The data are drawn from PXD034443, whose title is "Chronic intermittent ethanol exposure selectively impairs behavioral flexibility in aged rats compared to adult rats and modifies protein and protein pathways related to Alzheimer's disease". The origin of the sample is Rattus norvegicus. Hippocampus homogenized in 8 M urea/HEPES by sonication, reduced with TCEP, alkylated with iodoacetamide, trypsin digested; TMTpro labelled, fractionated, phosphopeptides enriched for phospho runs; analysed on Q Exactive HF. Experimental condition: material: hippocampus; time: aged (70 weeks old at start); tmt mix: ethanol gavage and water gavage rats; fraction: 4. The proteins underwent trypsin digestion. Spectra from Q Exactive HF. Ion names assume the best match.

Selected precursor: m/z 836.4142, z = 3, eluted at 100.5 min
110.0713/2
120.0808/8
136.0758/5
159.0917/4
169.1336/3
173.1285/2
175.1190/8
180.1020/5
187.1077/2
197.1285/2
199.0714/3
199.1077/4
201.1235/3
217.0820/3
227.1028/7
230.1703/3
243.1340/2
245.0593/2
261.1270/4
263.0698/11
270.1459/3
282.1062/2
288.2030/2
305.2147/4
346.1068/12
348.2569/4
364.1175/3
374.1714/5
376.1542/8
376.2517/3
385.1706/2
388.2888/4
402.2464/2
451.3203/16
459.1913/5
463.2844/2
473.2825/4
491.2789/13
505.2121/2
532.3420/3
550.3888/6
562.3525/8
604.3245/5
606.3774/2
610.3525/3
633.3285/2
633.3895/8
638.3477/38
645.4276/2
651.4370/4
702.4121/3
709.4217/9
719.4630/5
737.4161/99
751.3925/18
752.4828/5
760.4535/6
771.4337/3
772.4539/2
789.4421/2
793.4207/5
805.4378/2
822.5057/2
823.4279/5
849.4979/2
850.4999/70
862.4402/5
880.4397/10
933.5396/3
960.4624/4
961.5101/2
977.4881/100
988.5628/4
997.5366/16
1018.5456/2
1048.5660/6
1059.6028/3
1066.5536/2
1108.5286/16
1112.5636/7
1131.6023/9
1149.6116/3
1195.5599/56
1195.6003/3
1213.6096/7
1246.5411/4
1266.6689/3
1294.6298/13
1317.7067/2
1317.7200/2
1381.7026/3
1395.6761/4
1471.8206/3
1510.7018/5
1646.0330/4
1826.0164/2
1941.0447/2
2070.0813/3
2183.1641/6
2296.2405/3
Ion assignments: 175.1190 is y1 +R | 288.2030 is y2 +L | 402.2464 is y3 +N | 473.2825 is y4 +A | 604.3245 is y5 +M | 751.3925 is y6 +F | 880.4397 is y7 +E | 977.4881 is y8 +P | 1108.5286 is y9 +M | 1195.5599 is y10 +S | 1294.6298 is y11 +V | 1395.6761 is y12 +T | 1510.7018 is y13 +D | 376.2517 is b1 +(tmtpro)-A | 491.2789 is b2 +D | 638.3477 is b3 +F | 737.4161 is b4 +V | 850.4999 is b5 +L | 997.5366 is b6 +M(ox) | 1112.5636 is b7 +D | 1213.6096 is b8 +T | 960.4624 is y8-NH3 | 933.5396 is b6-CH4SO | 1048.5660 is b7-CH4SO | 1149.6116 is b8-CH4SO | 1195.6003 is b8-H2O | 1381.7026 is b10-H2O | 348.2569 is a1 | 463.2844 is a2 | 610.3525 is a3 | 709.4217 is a4 | 822.5057 is a5 | 173.1285 is int TV-CO | 187.1077 is int VS | 199.0714 is int DT-H2O | 199.1077 is int PE-CO | 201.1235 is int TV | 217.0820 is int DT | 227.1028 is int PE | 261.1270 is int LM(ox) | 263.0698 is int M(ox)D | 346.1068 is int M(ox)DT-H2O | 364.1175 is int M(ox)DT | 374.1714 is int PEF | 376.1542 is int LM(ox)D | 505.2121 is int MPEF | 120.0808 is imm. F | 305.2147 is cleaved tag
Proposed peptide: (tmtpro)-ADFVLM(ox)DTVSMPEFMANLR (prob. 99%)
Calculated mass: 2506.2231 Da
Bonds covered: 18 of 18
Protein: Unconventional myosin-Id (Myo1d, Q63357)
Residues: 12-30
Precursor neutral mass: 2506.221 Da